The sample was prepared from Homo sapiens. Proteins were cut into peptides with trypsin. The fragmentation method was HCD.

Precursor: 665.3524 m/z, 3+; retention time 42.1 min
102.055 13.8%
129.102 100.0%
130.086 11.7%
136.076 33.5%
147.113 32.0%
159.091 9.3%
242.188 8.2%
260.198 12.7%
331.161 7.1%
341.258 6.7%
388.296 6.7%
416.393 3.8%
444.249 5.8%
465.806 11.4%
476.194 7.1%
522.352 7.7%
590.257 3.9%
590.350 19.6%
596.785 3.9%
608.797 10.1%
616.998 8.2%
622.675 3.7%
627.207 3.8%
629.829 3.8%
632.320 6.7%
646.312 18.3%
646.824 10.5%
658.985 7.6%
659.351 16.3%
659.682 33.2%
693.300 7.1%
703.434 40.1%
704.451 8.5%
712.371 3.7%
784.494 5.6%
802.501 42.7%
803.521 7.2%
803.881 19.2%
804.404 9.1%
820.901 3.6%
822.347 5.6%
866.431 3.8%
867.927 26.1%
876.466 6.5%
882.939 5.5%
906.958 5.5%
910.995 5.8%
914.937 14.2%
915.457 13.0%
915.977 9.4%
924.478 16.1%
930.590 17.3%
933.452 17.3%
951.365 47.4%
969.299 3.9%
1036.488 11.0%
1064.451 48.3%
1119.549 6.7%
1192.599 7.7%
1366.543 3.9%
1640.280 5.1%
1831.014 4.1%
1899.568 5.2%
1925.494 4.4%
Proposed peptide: EDRYEEEIKVLSDKLK
P(correct): 0.99
Modifications: none
Elemental formula: C87H144N22O31
Calculated mass: 1993.0368 Da
Explained intensity: 72%
Source protein: Tropomyosin alpha-1 chain (TPM1, P09493)
Position in protein: 218-233
Taxon: Homo sapiens
Explained peaks: 147.113 y_1, 260.198 y_2, 388.296 y_3, 590.350 y_5, 703.434 y_6, 802.501 y_7, 930.590 y_8, 465.806 y_8^2, 522.352 y_9^2, 951.365 b_7, 476.194 b_7^2, 1064.451 b_8, 596.785 b_9^2, 646.312 b_10^2, 803.881 b_13^2, 867.927 b_14^2, 924.478 b_15^2, 129.102 y_1-H2O, 130.086 y_1-NH3, 242.188 y_2-H2O, 784.494 y_7-H2O, 915.457 b_15-H2O^2, 915.977 b_15-NH3^2, 102.055 a_1, 659.351 parent-H2O^3, 659.682 parent-NH3^3, 331.161 internal SDK, 136.076 Imm-Y